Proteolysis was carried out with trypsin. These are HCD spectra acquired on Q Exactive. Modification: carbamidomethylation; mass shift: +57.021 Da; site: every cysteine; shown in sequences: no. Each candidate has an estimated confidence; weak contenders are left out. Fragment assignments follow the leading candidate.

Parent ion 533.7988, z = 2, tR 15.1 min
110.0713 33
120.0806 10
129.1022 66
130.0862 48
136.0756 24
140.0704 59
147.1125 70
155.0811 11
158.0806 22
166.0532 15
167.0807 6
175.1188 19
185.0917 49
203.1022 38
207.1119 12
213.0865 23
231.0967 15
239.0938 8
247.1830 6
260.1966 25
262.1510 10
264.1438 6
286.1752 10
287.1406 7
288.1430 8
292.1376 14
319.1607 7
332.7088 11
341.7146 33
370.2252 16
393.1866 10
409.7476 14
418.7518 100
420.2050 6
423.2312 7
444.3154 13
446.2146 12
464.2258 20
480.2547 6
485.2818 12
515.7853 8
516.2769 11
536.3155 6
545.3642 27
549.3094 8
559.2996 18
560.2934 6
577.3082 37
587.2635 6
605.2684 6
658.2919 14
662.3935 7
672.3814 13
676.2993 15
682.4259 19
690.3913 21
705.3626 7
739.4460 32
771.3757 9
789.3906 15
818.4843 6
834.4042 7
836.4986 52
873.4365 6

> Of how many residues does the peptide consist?
Residues: 10.

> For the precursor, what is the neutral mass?
Computed: 1065.583 Da. Method: (m/z − 1.00728) × 2.

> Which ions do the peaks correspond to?
418.7518: y8++, 147.1125: y1, 129.1022: y1-H2O, 836.4986: y8, 130.0862: y1-NH3, 203.1022: a2, 577.3082: int PGHTAL, 110.0713: imm(H), 341.7146: y6++, 739.4460: y7, 545.3642: y5, 260.1966: y2, 213.0865: b2-H2O, 464.2258: int PGHTA, 682.4259: y6, 370.2252: y7++, 789.3906: b8-H2O, 676.2993: b7-H2O, 231.0967: b2, 409.7476: y8-H2O++, 292.1376: int PGH, 444.3154: y4, 155.0811: int PG, 332.7088: y6-H2O++, 286.1752: int TAL, 393.1866: int TPGH, 423.2312: int HTAL, 605.2684: b6-H2O, 818.4843: y8-H2O

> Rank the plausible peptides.
* ETPGHTALLK (prob. 99%)